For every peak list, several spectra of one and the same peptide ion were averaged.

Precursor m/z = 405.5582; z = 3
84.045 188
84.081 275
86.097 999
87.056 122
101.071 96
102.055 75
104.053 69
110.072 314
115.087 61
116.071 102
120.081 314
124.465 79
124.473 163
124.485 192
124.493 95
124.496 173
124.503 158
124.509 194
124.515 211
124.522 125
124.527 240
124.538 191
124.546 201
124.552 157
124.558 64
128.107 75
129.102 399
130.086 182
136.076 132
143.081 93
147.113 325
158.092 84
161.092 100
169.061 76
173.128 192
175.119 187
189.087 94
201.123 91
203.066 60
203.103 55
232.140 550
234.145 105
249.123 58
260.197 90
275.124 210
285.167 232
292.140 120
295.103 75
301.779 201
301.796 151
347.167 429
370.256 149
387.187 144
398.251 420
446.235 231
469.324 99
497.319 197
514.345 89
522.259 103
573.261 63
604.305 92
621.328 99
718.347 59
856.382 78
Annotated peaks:
175.119  y1
232.140  y2
347.167  y3
446.235  y4
604.305  y6
718.347  y7
285.167  b2
398.251  b3
497.319  b4
158.092  y1-NH3
370.256  a3
469.324  a4
84.045  immonium Q-NH3
86.097  immonium L/I
87.056  immonium N
101.071  immonium Q
Putative peptide: RQLVNGTVDGR
Confidence in the match: almost certain
Explained intensity: 37% | Backbone bonds with an ion: 8 of 10 | Protein match: Probable phosphoglycerate mutase GpmB (gpmB, P0A7A2) | Protein positions: 105-115 | Protein's organism: Escherichia coli | Residues the ladder does not order: R1-Q2, G6-T7

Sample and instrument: Biological source: Escherichia coli. Fragmentation = HCD.